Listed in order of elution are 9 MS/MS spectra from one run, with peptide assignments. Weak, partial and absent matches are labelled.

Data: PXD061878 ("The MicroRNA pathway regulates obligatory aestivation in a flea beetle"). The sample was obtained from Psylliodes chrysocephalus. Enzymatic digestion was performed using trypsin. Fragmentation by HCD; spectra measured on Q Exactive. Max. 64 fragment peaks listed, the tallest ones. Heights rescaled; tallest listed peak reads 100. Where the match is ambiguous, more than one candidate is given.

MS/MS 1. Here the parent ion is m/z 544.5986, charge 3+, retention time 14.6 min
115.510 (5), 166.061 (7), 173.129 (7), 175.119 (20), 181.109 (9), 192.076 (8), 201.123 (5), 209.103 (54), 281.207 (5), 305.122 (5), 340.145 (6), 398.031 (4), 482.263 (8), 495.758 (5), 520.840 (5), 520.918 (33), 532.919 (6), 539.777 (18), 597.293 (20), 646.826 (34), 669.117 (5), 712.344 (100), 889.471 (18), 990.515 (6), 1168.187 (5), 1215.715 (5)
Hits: {"AHMVDDAQQARPHR": "good, 90%"}
Source protein: RRM domain-containing protein (PSYICH_LOCUS10035, A0A9P0D0J8) | Location: 73-86
Peaks accounted for: [(175.119, "y1"), (482.263, "y8 2+"), (539.777, "y9 2+"), (597.293, "y10 2+"), (646.826, "y11 2+"), (712.344, "y12 2+"), (520.918, "y13 3+"), (209.103, "b2"), (340.145, "b3"), (181.109, "a2")]

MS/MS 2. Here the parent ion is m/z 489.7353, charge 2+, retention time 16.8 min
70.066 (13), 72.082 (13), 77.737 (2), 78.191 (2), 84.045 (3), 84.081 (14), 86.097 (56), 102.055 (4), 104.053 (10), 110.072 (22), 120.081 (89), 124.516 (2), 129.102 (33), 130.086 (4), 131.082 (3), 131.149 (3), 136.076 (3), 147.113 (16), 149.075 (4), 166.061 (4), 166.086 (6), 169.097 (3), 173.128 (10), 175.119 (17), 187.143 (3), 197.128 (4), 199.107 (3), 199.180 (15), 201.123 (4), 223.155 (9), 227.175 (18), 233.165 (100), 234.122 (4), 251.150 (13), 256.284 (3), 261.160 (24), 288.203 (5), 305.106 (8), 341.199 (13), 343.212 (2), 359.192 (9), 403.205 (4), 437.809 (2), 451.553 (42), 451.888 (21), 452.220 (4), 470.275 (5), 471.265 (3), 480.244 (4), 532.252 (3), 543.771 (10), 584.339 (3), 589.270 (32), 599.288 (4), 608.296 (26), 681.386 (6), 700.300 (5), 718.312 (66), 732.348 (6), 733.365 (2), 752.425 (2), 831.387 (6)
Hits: {"FLEGENNR": "good, 95%"}
Source protein: Lamin (PSYICH_LOCUS3194, A0A9P0CK42) | Location: 51-58
Peaks accounted for: [(175.119, "y1"), (403.205, "y3"), (532.252, "y4"), (589.270, "y5"), (718.312, "y6"), (261.160, "b2"), (700.300, "y6-H2O"), (233.165, "a2"), (84.045, "imm E-H2O"), (86.097, "imm L/I"), (102.055, "imm E"), (120.081, "imm F")]

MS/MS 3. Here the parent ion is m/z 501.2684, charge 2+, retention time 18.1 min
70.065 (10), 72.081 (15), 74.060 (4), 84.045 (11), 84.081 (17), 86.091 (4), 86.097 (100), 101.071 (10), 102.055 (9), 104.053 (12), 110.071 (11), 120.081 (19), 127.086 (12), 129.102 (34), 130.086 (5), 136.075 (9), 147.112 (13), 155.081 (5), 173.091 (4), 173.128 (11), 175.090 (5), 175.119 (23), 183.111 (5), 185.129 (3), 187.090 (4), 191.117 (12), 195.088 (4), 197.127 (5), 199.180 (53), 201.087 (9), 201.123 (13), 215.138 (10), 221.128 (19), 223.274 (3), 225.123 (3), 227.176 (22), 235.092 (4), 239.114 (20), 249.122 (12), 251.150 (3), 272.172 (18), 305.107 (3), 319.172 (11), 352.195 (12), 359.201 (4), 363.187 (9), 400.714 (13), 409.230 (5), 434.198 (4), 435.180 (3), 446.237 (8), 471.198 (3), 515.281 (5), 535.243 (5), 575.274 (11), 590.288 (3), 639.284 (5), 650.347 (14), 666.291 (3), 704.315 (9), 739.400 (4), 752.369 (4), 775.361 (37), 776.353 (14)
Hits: {"LLAEESPSR": "good, 85%", "anything else": "speculative, 15%"}
Source protein: ABC transporter G family member 23 (PSYICH_LOCUS3868, A0A9P0GAE4) | Location: 215-223
Peaks accounted for: [(175.119, "y1"), (359.201, "y3"), (446.237, "y4"), (575.274, "y5"), (704.315, "y6"), (775.361, "y7"), (227.176, "b2"), (199.180, "a2"), (70.065, "imm P"), (84.045, "imm E-H2O"), (86.097, "imm L/I"), (102.055, "imm E")]

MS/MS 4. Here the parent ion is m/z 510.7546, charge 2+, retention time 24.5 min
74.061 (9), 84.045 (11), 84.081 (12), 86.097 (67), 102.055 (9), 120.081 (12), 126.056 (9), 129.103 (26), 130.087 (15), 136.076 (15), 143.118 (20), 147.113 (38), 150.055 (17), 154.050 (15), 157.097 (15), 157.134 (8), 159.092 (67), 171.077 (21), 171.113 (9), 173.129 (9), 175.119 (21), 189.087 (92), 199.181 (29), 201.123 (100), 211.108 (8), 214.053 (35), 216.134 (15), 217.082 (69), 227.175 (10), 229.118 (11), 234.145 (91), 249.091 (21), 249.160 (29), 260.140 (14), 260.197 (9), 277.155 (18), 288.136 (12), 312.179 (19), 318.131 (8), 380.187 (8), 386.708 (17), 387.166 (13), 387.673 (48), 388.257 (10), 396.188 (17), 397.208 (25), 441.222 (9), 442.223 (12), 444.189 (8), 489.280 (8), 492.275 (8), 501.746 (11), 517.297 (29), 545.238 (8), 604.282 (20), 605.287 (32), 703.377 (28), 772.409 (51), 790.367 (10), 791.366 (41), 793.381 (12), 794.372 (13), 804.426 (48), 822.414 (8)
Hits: {"SETWEQIK": "good, 95%"}
Source protein: MICOS complex subunit MIC60 (PSYICH_LOCUS14393, A0A9P0D8Y2) | Location: 251-258
Peaks accounted for: [(147.113, "y1"), (260.197, "y2"), (388.257, "y3"), (517.297, "y4"), (703.377, "y5"), (804.426, "y6"), (217.082, "b2"), (318.131, "b3"), (129.103, "y1-H2O"), (130.087, "y1-NH3"), (189.087, "a2"), (501.746, "p-H2O 2+"), (444.189, "internal WEQ"), (545.238, "internal TWEQ"), (74.061, "imm T"), (84.045, "imm E-H2O"), (84.081, "imm K-NH3"), (86.097, "imm L/I"), (102.055, "imm E"), (159.092, "imm W")]

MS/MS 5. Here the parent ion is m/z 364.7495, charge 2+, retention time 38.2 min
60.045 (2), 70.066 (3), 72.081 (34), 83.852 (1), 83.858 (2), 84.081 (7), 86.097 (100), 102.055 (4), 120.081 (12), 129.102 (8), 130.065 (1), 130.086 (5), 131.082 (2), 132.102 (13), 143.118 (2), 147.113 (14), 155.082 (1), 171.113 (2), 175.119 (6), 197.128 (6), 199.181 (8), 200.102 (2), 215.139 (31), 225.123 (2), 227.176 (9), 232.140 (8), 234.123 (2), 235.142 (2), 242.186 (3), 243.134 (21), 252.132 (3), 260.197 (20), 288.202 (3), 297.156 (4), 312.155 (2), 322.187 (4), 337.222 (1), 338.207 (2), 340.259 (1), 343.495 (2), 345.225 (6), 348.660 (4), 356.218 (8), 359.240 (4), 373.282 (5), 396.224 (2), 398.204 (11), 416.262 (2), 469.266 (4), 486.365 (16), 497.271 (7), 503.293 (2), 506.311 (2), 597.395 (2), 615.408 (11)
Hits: unknown

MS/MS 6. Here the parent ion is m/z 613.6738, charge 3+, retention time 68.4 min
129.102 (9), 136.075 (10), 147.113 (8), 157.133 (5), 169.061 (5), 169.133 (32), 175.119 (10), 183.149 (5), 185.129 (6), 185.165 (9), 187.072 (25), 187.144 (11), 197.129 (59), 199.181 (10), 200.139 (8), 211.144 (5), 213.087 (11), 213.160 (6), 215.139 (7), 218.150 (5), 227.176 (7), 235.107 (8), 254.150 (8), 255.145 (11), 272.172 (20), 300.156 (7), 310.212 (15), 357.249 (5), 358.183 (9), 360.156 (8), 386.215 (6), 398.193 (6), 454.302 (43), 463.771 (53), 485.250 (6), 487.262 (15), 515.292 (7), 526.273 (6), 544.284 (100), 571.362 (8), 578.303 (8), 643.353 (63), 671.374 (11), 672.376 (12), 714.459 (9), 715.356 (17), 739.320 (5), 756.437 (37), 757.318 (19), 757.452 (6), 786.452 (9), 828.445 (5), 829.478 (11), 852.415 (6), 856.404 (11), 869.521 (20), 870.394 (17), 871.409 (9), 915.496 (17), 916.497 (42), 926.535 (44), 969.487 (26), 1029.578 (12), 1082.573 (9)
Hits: no reliable match

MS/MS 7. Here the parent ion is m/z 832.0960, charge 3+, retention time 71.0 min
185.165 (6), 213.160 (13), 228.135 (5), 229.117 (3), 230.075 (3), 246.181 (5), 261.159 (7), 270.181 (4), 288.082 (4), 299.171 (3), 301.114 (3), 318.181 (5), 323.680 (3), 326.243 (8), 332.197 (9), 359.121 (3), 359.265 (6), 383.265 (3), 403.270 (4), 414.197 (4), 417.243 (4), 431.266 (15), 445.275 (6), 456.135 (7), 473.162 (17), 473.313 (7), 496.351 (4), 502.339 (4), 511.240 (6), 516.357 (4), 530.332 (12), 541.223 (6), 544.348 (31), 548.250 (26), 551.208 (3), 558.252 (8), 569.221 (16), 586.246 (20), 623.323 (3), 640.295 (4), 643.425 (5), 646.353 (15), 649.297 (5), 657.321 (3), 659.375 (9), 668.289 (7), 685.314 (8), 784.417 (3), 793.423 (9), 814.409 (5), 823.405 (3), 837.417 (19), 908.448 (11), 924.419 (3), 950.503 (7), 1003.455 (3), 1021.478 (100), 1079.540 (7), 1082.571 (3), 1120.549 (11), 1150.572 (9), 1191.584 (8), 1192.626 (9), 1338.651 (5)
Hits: {"LKDEGIQIANYVEIDFPSVTSR": "good, 90%"}
Source protein: Leucine carboxyl methyltransferase 1 (PSYICH_LOCUS14255, A0A9P0DA16) | Location: 87-108
Peaks accounted for: [(646.353, "y6"), (323.680, "y6 2+"), (793.423, "y7"), (908.448, "y8"), (1150.572, "y10"), (784.417, "b7"), (1082.571, "b10"), (623.323, "b11 2+")]
Apparently also in the isolation window: VILFAVPGAFTPGC[Carbamidomethyl]SK (2+), giving b2 213.160, b3 326.243, b4 473.313, b5 544.348, y5 548.250, y6 649.297, y9 924.419, y10 1021.478, y11 1120.549, y12 1191.584, y13 1338.651

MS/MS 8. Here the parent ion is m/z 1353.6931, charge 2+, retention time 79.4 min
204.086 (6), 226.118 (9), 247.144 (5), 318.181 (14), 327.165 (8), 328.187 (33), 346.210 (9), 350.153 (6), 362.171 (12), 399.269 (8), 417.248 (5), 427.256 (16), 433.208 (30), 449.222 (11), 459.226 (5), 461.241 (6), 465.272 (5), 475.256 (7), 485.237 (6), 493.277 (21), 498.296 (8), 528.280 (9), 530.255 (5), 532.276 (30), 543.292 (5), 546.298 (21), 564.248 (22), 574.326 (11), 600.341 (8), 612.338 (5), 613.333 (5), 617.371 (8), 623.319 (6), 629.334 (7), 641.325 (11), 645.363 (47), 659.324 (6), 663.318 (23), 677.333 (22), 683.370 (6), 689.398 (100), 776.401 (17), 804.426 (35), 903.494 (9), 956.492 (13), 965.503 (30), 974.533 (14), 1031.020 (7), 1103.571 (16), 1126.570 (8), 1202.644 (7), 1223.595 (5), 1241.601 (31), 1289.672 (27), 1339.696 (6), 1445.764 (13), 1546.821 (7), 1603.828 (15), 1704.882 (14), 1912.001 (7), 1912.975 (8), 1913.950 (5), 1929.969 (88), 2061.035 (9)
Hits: no reliable match

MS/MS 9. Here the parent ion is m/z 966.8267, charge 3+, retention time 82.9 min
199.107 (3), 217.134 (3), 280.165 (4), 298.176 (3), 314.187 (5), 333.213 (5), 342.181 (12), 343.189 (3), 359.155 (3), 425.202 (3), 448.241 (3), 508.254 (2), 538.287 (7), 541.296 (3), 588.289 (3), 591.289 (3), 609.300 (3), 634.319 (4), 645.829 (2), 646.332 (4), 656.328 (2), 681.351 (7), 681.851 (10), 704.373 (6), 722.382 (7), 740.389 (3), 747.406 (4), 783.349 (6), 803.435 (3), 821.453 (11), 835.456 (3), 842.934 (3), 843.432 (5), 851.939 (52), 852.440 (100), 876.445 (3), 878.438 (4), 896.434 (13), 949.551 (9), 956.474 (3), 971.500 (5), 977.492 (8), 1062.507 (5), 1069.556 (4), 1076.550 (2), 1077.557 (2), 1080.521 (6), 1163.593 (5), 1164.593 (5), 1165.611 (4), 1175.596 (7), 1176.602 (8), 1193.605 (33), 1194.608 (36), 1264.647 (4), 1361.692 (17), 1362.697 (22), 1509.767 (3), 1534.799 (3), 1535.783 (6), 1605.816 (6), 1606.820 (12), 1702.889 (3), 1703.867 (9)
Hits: no reliable match